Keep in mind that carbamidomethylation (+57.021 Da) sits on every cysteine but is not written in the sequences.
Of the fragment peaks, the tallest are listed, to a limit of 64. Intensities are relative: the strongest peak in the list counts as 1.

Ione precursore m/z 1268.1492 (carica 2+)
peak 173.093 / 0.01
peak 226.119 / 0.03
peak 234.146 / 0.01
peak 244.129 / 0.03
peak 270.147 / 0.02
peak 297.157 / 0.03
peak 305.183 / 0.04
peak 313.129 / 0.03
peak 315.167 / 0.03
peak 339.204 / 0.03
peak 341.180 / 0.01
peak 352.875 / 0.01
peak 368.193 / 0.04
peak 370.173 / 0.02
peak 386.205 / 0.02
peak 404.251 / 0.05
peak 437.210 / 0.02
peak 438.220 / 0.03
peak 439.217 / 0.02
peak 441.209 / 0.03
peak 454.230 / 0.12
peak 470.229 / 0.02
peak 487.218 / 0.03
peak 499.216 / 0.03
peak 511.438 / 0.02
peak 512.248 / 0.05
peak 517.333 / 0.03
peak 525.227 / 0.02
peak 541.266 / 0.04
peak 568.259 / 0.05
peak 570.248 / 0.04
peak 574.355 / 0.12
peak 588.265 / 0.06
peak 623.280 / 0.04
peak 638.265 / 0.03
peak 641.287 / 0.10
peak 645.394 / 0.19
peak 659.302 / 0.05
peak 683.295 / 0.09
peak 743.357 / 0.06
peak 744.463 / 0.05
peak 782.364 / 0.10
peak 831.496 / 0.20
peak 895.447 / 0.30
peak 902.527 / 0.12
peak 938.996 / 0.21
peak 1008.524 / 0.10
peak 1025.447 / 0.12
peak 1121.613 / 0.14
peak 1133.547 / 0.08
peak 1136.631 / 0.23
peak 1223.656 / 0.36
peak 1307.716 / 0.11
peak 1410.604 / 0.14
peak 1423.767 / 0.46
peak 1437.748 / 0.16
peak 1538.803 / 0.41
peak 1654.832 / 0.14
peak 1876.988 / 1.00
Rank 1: TAAAASGEPQLDSLSSFASVAGLVASK [0.99]
Precursor error: -1.0 ppm; Explained intensity: 67%; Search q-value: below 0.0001; Precursor neutral mass: 2534.284 Da; Stretches of unproven order: T1-A2, S6-E8, P9-L11, S13-L14, S16-F17, S26-K27
Ion assignments: [(173.093, "b2"), (226.119, "b3-18"), (234.146, "y2"), (244.129, "b3"), (297.157, "b4-18"), (305.183, "y3"), (315.167, "b4"), (339.204, "int. PQL"), (368.193, "b5-18"), (386.205, "b5"), (404.251, "y4"), (454.230, "int. PQLD"), (512.248, "b7-18"), (517.333, "y5"), (541.266, "int. PQLDS"), (574.355, "y6"), (641.287, "b8-18"), (645.394, "y7"), (659.302, "b8"), (744.463, "y8"), (831.496, "y9"), (902.527, "y10"), (938.996, "y19^2"), (1136.631, "y12"), (1223.656, "y13"), (1423.767, "y15"), (1538.803, "y16"), (1876.988, "y19")]

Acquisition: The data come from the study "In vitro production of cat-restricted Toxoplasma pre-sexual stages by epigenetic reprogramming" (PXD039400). Organisms in this study: Homo sapiens and Toxoplasma gondii RH. Recorded for this sample: strain: RH AP2XII-1 mAID / AP2XI-2 mAID; material: infected human foreskin fibroblast cells; genotype: AP2XII-1 and AP2XI-2 conditional double knockdown (auxin-inducible degron); treatment: indole-3-acetic acid (AP2 depletion); time: 48 h; medium: DMEM with 10% fetal bovine serum. Digestion: trypsin. Note that the instrument was Q Exactive HF.